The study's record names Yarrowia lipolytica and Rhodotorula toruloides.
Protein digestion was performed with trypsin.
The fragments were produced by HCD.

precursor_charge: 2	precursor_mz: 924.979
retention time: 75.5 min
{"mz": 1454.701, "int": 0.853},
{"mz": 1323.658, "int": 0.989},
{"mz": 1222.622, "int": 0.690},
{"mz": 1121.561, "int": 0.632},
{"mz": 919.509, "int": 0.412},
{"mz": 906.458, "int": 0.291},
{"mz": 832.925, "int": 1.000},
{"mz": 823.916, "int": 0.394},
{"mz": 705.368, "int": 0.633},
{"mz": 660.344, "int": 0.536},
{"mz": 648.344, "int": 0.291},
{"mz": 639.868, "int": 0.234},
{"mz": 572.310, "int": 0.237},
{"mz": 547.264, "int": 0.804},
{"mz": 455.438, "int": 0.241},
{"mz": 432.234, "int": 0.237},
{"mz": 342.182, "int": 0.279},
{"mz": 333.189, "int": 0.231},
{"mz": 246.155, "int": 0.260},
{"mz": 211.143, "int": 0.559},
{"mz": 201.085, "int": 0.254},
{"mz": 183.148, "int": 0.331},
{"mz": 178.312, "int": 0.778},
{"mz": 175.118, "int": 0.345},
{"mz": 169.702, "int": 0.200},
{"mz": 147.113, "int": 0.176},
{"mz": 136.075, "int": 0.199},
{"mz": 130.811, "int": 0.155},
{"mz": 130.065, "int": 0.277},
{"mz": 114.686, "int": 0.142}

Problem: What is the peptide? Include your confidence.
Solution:
1. LAPLMTTSDTLGPAFGTR, 0.99

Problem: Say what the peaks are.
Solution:
mz,ion
175.118,y1
333.189,y3
648.344,y6
705.368,y7
919.509,y9
1121.561,y11
1222.622,y12
1323.658,y13
1454.701,y14
832.925,y16 2+
823.916,y16-H2O 2+
183.148,int PL-CO
211.143,int PL

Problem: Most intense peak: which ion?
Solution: The ion at m/z 832.925 is y16 2+, corresponding to the last 16 residues (PLMTTSDTLGPAFGTR), charge 2+.

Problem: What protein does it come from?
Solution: BY PROTMAP: gi|472587919|gb|EMS25415.1| high-glucose-regulated protein 8 [Rhodosporidium toruloides NP11] gi|647401579|emb|CDR47920.1| RHTO0S15e03664g1_1 [Rhodosporidium toruloides] (FGENESH: predicted gene_7.387, A0A0K3CLQ6, Rhodotorula toruloides), residues 629 to 646.

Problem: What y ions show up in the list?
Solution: y1, y3, y6, y7, y9, y11, y12, y13, y14 and y16.